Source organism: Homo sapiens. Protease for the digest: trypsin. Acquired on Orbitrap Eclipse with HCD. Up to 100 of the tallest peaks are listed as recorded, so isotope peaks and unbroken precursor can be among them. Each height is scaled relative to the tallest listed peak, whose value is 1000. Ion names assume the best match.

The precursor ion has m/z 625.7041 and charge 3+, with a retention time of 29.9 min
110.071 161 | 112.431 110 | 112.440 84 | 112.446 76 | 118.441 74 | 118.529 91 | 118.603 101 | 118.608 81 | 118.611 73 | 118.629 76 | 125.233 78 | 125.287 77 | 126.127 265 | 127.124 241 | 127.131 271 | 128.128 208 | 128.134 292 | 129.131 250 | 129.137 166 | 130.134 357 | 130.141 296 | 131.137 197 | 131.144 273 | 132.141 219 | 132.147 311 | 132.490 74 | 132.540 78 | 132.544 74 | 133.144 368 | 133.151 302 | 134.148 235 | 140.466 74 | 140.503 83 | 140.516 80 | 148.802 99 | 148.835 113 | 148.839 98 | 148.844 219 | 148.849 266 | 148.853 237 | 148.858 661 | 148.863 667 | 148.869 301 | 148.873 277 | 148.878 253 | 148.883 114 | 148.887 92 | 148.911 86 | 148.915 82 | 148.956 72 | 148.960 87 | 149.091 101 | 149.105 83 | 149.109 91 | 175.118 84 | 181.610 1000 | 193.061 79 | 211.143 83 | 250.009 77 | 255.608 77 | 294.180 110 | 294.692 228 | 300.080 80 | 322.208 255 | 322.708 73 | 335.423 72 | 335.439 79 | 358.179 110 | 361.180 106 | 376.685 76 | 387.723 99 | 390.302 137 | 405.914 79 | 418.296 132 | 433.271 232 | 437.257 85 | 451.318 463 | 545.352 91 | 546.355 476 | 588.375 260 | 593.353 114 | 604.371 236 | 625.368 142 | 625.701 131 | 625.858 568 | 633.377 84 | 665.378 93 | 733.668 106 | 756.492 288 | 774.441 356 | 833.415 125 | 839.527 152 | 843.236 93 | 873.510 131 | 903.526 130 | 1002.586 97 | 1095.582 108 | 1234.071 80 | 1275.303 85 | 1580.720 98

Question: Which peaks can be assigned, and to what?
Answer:
y1 +K(tmtpro): 451.318
y2 +H: 588.375
y2^2: 294.692
y4 +GE: 774.441
y4^2: 387.723
y5 +V: 873.510
y5^2: 437.257
y9^2: 665.378
b1 +(tmtpro)-Q: 433.271
b2 +L: 546.355
b4 +PI: 756.492
b5 +M(ox): 903.526
b6 +V: 1002.586
y9-CH4SO^2: 633.377
b5-CH4SO: 839.527
p-CH4SO^3: 604.371
p^3: 625.701
internal-PIM(ox): 358.179
imm(H): 110.071
reporter: 126.127
reporter: 127.124
reporter: 127.131
reporter: 128.128
reporter: 128.134
reporter: 129.131
reporter: 129.137
reporter: 130.134
reporter: 130.141
reporter: 131.137
reporter: 131.144
reporter: 132.141
reporter: 132.147
reporter: 133.144
reporter: 133.151
reporter: 134.148

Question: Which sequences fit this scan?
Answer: {"(tmtpro)-QLPIM(ox)VVGEHK(tmtpro)": "very high, 99%"}

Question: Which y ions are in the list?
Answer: y1, y2, y4, y5 and y9.

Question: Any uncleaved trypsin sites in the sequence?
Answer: There are none.

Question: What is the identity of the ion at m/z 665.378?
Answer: That's y9^2 at m/z 665.378, in other words the last 9 residues (PIMVVGEHK), charge 2+.